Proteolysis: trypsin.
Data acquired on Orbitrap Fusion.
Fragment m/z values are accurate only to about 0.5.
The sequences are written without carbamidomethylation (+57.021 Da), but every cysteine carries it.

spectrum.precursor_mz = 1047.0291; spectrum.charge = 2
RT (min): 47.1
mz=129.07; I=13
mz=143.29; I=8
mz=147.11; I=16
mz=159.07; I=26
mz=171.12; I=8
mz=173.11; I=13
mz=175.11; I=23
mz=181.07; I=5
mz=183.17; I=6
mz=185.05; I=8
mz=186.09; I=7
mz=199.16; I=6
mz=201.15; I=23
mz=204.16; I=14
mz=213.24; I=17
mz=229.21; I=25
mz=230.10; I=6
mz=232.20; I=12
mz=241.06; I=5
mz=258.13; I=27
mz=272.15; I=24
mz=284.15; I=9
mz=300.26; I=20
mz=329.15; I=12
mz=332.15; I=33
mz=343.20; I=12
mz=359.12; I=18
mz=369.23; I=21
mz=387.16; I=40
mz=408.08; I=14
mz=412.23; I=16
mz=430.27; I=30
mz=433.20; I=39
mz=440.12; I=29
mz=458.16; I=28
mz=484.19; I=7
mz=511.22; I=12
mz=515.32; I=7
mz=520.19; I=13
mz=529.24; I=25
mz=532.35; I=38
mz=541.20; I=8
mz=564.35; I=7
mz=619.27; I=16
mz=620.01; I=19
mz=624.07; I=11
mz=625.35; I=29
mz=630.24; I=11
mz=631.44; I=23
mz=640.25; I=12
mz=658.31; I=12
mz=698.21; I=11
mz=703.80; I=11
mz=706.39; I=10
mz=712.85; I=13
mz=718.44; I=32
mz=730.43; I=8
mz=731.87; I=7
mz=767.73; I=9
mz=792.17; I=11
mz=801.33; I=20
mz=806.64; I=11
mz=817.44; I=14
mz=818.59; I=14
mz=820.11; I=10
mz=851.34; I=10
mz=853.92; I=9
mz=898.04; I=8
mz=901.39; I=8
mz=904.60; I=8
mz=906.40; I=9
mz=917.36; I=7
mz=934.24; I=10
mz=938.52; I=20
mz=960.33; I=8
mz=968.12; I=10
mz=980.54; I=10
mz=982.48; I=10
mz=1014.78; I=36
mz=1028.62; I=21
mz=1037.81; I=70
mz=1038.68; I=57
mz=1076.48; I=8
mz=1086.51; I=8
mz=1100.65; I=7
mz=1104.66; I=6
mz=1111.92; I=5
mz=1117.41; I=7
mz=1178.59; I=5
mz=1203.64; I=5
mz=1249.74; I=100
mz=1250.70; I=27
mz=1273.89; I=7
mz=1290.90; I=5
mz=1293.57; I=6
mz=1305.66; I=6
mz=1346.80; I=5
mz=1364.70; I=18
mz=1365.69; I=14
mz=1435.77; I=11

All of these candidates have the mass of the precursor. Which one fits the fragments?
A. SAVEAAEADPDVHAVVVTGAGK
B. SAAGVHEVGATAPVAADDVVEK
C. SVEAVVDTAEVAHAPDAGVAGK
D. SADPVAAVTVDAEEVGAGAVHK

Select A (SAVEAAEADPDVHAVVVTGAGK).

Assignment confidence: high
Peak assignments: 129.07 is y1-H2O; 147.11 is y1; 159.07 is b2; 204.16 is y2; 241.06 is b3-NH3; 258.13 is b3; 332.15 is y4; 359.12 is a4; 369.23 is b4-H2O; 387.16 is b4; 430.27 is a5; 433.20 is y5; 440.12 is b5-H2O; 458.16 is b5; 511.22 is b6-H2O; 515.32 is y6-NH3; 529.24 is b6; 532.35 is y6; 625.35 is y13++; 630.24 is a7; 631.44 is y7; 640.25 is b7-H2O; 658.31 is b7; 718.44 is y15++; 730.43 is y8; 731.87 is b15++; 801.33 is y9; 818.59 is y17++; 853.92 is y18++; 938.52 is y10; 968.12 is y20++; 1037.81 is prec-H2O++; 1249.74 is y13; 1250.70 is y13 isotope; 1346.80 is y14-H2O; 1364.70 is y14; 1365.69 is y14 isotope; 1435.77 is y15